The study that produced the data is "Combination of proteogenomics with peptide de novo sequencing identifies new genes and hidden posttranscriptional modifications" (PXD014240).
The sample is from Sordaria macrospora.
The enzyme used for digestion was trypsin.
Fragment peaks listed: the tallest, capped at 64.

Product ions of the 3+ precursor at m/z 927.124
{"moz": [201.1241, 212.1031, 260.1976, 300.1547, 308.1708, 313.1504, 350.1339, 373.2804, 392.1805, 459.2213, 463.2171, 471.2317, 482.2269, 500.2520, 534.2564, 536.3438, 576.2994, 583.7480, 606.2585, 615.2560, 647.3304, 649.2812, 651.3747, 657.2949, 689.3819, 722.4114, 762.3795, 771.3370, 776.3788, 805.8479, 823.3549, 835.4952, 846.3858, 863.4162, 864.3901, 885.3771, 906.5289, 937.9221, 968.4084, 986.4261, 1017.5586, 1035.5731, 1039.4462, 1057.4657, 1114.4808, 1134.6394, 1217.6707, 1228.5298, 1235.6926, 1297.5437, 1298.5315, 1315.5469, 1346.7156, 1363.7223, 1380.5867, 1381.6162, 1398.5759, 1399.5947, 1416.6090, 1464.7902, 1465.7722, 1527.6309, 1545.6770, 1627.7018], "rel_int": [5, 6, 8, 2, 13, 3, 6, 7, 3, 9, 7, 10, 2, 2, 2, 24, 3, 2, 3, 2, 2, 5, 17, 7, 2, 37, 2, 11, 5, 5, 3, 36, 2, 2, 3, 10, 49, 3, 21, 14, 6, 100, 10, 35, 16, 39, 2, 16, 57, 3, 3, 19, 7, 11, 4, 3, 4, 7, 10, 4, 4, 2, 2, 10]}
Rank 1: VAHYGENNTAGNSTQTVEALADYLIK
Match confidence: 99%
Alternatives: none close
Modified residues: none | Formula: C120H187N33O43 | Cleavages seen: 21 of 25 | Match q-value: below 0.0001 | Protein's organism: Sordaria macrospora | Neutral mass: 2778.350 Da
Ion assignments:
260.1976: y2 +IK
373.2804: y3 +L
536.3438: y4 +Y
651.3747: y5 +D
722.4114: y6 +A
835.4952: y7 +L
906.5289: y8 +A
1035.5731: y9 +E
1134.6394: y10 +V
1235.6926: y11 +T
1363.7223: y12 +Q
1464.7902: y13 +T
308.1708: b3 +VAH
471.2317: b4 +Y
657.2949: b6 +GE
771.3370: b7 +N
885.3771: b8 +N
986.4261: b9 +T
1057.4657: b10 +A
1114.4808: b11 +G
1228.5298: b12 +N
1315.5469: b13 +S
1416.6090: b14 +T
823.3549: b16²⁺ +QT
1017.5586: y9-H2O
1217.6707: y11-H2O
1346.7156: y12-NH3
968.4084: b9-H2O
1039.4462: b10-H2O
606.2585: b12-NH3²⁺
1297.5437: b13-H2O
1298.5315: b13-NH3
649.2812: b13-H2O²⁺
1398.5759: b14-H2O
1399.5947: b14-NH3
1527.6309: b15-NH3
1627.7018: b16-H2O
864.3901: b17-NH3²⁺
201.1241: internal TV
300.1547: internal VEA
350.1339: internal YGE
392.1805: internal DYL
463.2171: internal LADY